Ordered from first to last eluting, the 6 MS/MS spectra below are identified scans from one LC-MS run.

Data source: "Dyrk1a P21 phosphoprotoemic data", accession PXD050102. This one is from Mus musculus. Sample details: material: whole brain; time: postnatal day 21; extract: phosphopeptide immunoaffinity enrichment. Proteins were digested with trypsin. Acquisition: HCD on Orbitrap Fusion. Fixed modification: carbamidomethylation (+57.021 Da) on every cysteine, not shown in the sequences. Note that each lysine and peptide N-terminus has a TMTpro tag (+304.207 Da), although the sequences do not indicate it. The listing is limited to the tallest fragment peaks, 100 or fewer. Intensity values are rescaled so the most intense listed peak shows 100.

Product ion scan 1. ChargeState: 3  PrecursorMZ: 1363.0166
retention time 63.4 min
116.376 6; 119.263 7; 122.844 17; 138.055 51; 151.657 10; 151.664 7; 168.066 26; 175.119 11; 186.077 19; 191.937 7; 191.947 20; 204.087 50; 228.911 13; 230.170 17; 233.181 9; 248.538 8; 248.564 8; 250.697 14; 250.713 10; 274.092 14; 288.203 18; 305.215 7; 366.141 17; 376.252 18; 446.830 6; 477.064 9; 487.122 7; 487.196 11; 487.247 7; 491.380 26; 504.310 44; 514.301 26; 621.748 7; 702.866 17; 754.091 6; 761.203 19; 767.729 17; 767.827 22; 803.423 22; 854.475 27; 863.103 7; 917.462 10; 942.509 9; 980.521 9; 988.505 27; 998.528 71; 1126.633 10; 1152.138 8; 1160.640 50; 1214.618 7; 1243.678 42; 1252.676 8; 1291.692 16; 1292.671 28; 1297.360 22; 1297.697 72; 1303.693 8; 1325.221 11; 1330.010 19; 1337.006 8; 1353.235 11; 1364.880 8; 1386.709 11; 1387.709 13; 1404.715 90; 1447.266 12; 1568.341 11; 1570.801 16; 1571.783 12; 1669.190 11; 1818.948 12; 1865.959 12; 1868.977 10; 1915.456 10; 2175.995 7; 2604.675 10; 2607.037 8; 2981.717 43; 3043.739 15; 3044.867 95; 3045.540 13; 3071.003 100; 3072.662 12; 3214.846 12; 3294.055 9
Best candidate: AQPSDNAPEKGN(deam)KS(ph)PS(ph)PPPDGSPAATPEIR isolated at M+1 (prob. 0.90)
Calculated monoisotopic mass: 4084.9966 Da | Explained intensity: 33% | From protein: Myc box-dependent-interacting protein 1 (Bin1, O08539) | Taxon: Mus musculus
Fragment assignments: 175.119 is y_1; 288.203 is y_2; 305.215 is whole tag; 376.252 is b_1; 504.310 is b_2; 514.301 is y_4; 702.866 is y_14^2; 803.423 is b_5; 854.475 is y_8; 917.462 is b_6; 980.521 is y_10-H2O; 988.505 is b_7; 998.528 is y_10; 1160.640 is b_14-H3PO4^2; 1292.671 is b_16-H3PO4^2; 1330.010 is prec-H3PO4^3; 1386.709 is y_14-H2O; 1387.709 is y_14-H2O 13C; 1404.715 is y_14; 1570.801 is y_16-H3PO4; 1818.948 is b_12

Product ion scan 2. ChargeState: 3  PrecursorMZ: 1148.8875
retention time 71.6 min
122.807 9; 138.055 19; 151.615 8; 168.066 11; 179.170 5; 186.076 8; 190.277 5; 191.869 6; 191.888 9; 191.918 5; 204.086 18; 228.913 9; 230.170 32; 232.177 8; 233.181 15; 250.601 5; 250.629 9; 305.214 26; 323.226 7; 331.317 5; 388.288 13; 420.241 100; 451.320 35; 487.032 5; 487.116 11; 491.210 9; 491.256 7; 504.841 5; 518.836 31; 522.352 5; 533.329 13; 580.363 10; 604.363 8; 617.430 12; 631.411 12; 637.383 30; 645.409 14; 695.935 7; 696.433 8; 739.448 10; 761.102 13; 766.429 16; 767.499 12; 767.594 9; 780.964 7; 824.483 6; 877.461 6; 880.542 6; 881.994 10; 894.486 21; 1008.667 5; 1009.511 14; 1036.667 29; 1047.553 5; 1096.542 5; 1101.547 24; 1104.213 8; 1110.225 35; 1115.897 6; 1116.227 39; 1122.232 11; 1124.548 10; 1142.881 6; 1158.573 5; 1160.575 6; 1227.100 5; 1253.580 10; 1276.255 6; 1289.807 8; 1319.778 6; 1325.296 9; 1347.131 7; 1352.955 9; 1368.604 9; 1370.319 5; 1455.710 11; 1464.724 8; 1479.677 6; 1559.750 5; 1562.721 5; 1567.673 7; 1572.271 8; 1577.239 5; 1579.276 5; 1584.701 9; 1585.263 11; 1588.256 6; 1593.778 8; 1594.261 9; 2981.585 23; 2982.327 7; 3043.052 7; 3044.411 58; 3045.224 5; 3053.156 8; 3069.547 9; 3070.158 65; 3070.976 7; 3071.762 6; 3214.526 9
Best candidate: N(deam)LAKPGVT(ph)STSDSEDEDDQEGEK (prob. 0.90)
Calculated monoisotopic mass: 3443.6287 Da | Explained intensity: 39% | From protein: PC4 and SFRS1-interacting protein (Psip1, Q99JF8) | Taxon: Mus musculus
Fragment assignments: 305.214 is whole tag; 420.241 is b_1; 451.320 is y_1; 518.836 is b_4^2; 533.329 is b_2; 580.363 is y_2; 604.363 is b_3; 617.430 is int LAK; 637.383 is y_3; 645.409 is b_7^2; 766.429 is y_4; 780.964 is b_10-H3PO4^2; 824.483 is b_11-H3PO4^2; 877.461 is y_5-NH3; 881.994 is b_12-H3PO4^2; 894.486 is y_5; 1008.667 is a_4; 1009.511 is y_6; 1036.667 is b_4; 1047.553 is b_15-H3PO4^2; 1096.542 is b_15^2; 1116.227 is prec-H3PO4^3; 1124.548 is y_7; 1142.881 is prec-H2O^3; 1227.100 is b_18-H3PO4^2; 1253.580 is y_8; 1289.807 is b_7; 1368.604 is y_9

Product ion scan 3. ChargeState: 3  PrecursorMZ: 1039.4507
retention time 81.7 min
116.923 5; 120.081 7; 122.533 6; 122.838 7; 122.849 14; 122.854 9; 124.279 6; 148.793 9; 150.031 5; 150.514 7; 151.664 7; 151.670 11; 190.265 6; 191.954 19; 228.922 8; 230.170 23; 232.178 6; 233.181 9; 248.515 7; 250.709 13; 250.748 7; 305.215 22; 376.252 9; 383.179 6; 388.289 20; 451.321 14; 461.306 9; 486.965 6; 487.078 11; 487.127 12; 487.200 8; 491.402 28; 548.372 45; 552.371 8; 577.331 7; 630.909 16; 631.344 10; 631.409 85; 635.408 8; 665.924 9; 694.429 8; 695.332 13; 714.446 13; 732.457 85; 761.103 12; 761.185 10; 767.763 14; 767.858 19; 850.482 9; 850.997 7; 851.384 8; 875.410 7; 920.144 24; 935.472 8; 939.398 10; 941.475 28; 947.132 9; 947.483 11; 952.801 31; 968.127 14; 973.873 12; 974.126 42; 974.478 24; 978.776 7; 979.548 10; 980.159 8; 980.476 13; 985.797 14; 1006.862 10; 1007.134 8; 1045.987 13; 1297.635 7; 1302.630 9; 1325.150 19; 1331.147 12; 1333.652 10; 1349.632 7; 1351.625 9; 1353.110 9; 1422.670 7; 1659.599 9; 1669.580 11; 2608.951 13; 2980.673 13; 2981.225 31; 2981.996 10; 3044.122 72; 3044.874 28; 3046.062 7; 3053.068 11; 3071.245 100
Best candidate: AM(ox)GDEDS(ph)DES(ph)GGGS(ph)PKPSPK (prob. 0.95)
Calculated monoisotopic mass: 3115.3317 Da | Explained intensity: 23% | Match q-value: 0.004 | From protein: Disks large-associated protein 4 (Dlgap4, B1AZP2) | Taxon: Mus musculus
Fragment assignments: 305.215 is whole tag; 376.252 is b_1; 451.321 is y_1; 548.372 is y_2; 631.409 is y_6^2; 635.408 is y_3; 665.924 is y_7-H3PO4^2; 694.429 is y_8-H3PO4^2; 695.332 is b_4; 714.446 is y_4-H2O; 732.457 is y_4; 875.410 is b_6-CH4SO; 939.398 is b_6

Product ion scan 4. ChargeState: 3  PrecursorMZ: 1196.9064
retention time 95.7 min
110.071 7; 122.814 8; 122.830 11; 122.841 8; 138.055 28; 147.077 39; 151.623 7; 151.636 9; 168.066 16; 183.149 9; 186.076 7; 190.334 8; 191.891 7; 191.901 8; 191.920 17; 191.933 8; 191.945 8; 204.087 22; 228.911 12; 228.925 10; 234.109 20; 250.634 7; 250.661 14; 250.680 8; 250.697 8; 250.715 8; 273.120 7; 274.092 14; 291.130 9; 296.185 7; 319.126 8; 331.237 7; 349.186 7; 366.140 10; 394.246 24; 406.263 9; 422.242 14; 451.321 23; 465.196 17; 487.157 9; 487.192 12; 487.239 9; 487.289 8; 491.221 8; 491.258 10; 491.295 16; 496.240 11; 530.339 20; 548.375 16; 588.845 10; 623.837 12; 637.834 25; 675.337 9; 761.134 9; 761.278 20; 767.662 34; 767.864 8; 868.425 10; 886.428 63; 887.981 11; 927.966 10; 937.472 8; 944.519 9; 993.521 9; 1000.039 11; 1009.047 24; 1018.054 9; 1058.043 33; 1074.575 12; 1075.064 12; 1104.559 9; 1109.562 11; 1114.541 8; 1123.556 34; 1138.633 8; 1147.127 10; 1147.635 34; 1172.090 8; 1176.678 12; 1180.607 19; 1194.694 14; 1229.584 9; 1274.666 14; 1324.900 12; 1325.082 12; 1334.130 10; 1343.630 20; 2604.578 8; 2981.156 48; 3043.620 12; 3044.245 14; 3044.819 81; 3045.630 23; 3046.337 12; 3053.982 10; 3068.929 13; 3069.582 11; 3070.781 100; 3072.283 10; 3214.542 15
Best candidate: RS(ph)PEHLGLPQSQSALEMPN(deam)GSTPGGPISSGSQ (prob. 0.90)
Calculated monoisotopic mass: 3587.6888 Da | Explained intensity: 34% | From protein: Serine/threonine-protein phosphatase 6 regulatory subunit 1 (Ppp6r1, Q7TSI3) | Taxon: Mus musculus
Fragment assignments: 110.071 is Imm-H; 147.077 is y_1; 234.109 is y_2; 273.120 is y_3-H2O; 291.130 is y_3; 319.126 is int SSGS; 422.242 is int PGGPI; 465.196 is y_5; 487.239 is b_5-H2O^2; 496.240 is b_5^2; 530.339 is b_2-H3PO4; 588.845 is b_8-H3PO4^2; 637.834 is b_8^2; 675.337 is y_7; 868.425 is y_10-H2O; 886.428 is y_10; 887.981 is b_14-H3PO4^2; 927.966 is b_14-H2O^2; 944.519 is b_15-H3PO4^2; 993.521 is b_15^2; 1009.047 is b_16-H3PO4^2; 1058.043 is b_16^2; 1074.575 is b_17-H3PO4^2; 1104.559 is b_6; 1114.541 is b_17-H2O^2; 1123.556 is b_17^2; 1172.090 is b_18^2; 1176.678 is b_8-H3PO4; 1180.607 is b_19-H3PO4^2; 1229.584 is b_19^2; 1274.666 is b_8; 1343.630 is y_15

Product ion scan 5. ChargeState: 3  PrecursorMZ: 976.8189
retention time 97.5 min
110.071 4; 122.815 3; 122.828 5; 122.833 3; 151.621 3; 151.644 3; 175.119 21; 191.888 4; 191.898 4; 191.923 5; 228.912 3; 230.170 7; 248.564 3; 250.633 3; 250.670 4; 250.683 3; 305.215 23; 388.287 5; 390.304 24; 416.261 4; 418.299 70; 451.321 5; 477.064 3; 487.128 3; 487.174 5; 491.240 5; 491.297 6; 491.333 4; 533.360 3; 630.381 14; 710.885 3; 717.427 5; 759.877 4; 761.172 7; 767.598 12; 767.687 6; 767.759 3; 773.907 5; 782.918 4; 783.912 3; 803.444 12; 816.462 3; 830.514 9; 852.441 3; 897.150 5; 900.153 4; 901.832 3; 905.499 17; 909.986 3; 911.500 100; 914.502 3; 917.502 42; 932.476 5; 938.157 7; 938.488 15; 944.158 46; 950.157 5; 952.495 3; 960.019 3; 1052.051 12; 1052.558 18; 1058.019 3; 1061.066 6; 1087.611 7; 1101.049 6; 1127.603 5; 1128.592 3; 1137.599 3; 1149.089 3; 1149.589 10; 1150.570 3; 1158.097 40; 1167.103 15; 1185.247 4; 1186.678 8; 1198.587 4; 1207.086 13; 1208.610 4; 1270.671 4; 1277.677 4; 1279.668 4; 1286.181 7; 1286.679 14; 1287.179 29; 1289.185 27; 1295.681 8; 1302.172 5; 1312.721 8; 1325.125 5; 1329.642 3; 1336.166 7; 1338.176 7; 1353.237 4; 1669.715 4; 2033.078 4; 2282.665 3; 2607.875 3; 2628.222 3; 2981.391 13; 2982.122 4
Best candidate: IPN(deam)ANVS(ph)GSHRGS(ph)VQELSTIQIR (prob. 0.90)
Calculated monoisotopic mass: 2927.4228 Da | Explained intensity: 32% | From protein: A-type voltage-gated potassium channel KCND2 (Kcnd2, Q9Z0V2) | Taxon: Mus musculus
Fragment assignments: 110.071 is Imm-H; 175.119 is y_1; 305.215 is whole tag; 390.304 is a_1; 416.261 is y_3; 418.299 is b_1; 630.381 is b_3; 710.885 is b_11-H3PO4^2; 717.427 is y_6; 759.877 is b_11^2; 783.912 is y_13^2; 803.444 is y_14-H3PO4^2; 830.514 is y_7; 852.441 is y_14^2; 944.158 is prec-H3PO4^3; 1087.611 is y_9; 1101.049 is b_18-H3PO4^2; 1127.603 is b_9-H3PO4; 1186.678 is y_10; 1207.086 is y_22-H3PO4^2; 1312.721 is y_12-H3PO4

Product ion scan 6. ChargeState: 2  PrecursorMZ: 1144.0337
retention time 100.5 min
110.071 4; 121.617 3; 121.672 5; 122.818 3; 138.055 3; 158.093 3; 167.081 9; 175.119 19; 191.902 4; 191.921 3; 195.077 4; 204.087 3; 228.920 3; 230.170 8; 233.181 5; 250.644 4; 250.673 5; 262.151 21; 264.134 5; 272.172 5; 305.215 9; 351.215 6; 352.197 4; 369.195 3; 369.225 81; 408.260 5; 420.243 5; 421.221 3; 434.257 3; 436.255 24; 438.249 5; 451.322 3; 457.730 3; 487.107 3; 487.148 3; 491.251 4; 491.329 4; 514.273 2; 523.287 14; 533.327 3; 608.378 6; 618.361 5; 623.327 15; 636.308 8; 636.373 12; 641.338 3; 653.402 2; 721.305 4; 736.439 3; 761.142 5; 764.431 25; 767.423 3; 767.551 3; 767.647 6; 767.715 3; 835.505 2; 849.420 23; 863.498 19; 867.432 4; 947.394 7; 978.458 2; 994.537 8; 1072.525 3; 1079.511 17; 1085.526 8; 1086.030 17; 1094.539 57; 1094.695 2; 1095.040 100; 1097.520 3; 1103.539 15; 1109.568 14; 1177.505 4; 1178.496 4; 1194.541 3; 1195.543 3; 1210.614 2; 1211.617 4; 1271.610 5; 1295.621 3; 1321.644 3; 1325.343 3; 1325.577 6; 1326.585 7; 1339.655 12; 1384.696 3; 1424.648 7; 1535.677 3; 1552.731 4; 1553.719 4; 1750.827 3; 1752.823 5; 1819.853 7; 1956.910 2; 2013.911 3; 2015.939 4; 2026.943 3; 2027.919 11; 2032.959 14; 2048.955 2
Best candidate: MSLQVMDTEPEGQS(ph)PPR isolated at M+1 (prob. 0.99)
Calculated monoisotopic mass: 2285.0394 Da | Explained intensity: 66% | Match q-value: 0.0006 | From protein: Phospholipid phosphatase-related protein type 4 (Plppr4, Q7TME0) | Taxon: Mus musculus
Fragment assignments: 158.093 is y_1-NH3; 175.119 is y_1; 272.172 is y_2; 305.215 is whole tag; 351.215 is y_3-H2O; 352.197 is y_3-NH3; 369.225 is y_3; 408.260 is a_1; 436.255 is b_1; 438.249 is y_4-H3PO4; 523.287 is b_2; 608.378 is a_3; 618.361 is b_3-H2O; 623.327 is y_6-H3PO4; 636.373 is b_3; 721.305 is y_6; 736.439 is a_4; 764.431 is b_4; 835.505 is a_5; 849.420 is y_8-H3PO4; 863.498 is b_5; 947.394 is y_8; 978.458 is y_9-H3PO4; 994.537 is b_6; 1079.511 is y_10-H3PO4; 1094.539 is prec-H3PO4^2; 1095.040 is prec-H3PO4^2 13C; 1109.568 is b_7; 1194.541 is y_11-H3PO4; 1195.543 is y_11-H3PO4 13C; 1210.614 is b_8; 1211.617 is b_8 13C; 1321.644 is b_9-H2O; 1325.577 is y_12-H3PO4; 1326.585 is y_12-H3PO4 13C; 1339.655 is b_9; 1424.648 is y_13-H3PO4; 1750.827 is b_13; 1752.823 is y_16-H3PO4; 1819.853 is b_14-H3PO4